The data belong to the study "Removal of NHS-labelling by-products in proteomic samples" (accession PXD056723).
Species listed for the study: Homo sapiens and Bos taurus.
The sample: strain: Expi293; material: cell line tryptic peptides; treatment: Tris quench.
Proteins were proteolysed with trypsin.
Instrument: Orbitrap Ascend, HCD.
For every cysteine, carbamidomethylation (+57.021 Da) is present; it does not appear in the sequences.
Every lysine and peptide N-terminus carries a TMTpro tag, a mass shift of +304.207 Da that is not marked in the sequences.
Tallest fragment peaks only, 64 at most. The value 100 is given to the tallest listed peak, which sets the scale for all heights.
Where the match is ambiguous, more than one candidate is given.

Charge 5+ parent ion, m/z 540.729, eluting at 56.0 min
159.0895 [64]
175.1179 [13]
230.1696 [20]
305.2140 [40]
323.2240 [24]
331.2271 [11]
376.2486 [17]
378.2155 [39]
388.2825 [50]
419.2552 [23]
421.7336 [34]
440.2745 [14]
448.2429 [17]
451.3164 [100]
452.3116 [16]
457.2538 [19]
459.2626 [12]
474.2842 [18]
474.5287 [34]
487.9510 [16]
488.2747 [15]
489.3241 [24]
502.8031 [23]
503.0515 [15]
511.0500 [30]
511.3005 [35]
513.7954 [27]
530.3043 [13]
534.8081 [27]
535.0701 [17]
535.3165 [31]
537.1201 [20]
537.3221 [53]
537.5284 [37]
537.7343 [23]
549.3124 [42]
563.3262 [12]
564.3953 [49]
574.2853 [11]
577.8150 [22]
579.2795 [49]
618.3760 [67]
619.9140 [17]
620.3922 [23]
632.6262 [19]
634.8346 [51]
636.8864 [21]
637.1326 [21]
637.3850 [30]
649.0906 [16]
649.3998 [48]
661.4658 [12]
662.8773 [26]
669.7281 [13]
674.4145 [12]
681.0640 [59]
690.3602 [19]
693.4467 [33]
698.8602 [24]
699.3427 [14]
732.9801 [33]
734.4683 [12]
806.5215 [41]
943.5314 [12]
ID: ALEHSALAINHKLEIK - secure
Mods: only the fixed ones | Molecular formula: C104[13C]21H210N26[15N]6O32 | Measured neutral mass: 2698.609 Da
Ion assignments:
159.0895 [64] <?>
175.1179 [13] <?>
230.1696 [20] <?>
305.2140 [40] <whole tag>
323.2240 [24] <?>
331.2271 [11] <?>
376.2486 [17] <b1>
378.2155 [39] <b4^2+>
388.2825 [50] <?>
419.2552 [23] <?>
421.7336 [34] <b5^2+>
440.2745 [14] <?>
448.2429 [17] <b6-H2O^2+>
451.3164 [100] <y1>
452.3116 [16] <?>
457.2538 [19] <b6^2+>
459.2626 [12] <?>
474.2842 [18] <?>
474.5287 [34] <?>
487.9510 [16] <?>
488.2747 [15] <?>
489.3241 [24] <b2>
502.8031 [23] <?>
503.0515 [15] <?>
511.0500 [30] <?>
511.3005 [35] <?>
513.7954 [27] <b7^2+>
530.3043 [13] <?>
534.8081 [27] <?>
535.0701 [17] <?>
535.3165 [31] <?>
537.1201 [20] <p-H2O^5+>
537.3221 [53] <p-NH3^5+>
537.5284 [37] <?>
537.7343 [23] <?>
549.3124 [42] <b8^2+>
563.3262 [12] <?>
564.3953 [49] <y2>
574.2853 [11] <?>
577.8150 [22] <?>
579.2795 [49] <?>
618.3760 [67] <b3>
619.9140 [17] <y5^2+>
620.3922 [23] <?>
632.6262 [19] <?>
634.8346 [51] <?>
636.8864 [21] <?>
637.1326 [21] <?>
637.3850 [30] <?>
649.0906 [16] <?>
649.3998 [48] <?>
661.4658 [12] <?>
662.8773 [26] <b10^2+>
669.7281 [13] <b13^3+>
674.4145 [12] <?>
681.0640 [59] <?>
690.3602 [19] <?>
693.4467 [33] <y3>
698.8602 [24] <?>
699.3427 [14] <?>
732.9801 [33] <?>
734.4683 [12] <?>
806.5215 [41] <y4>
943.5314 [12] <?>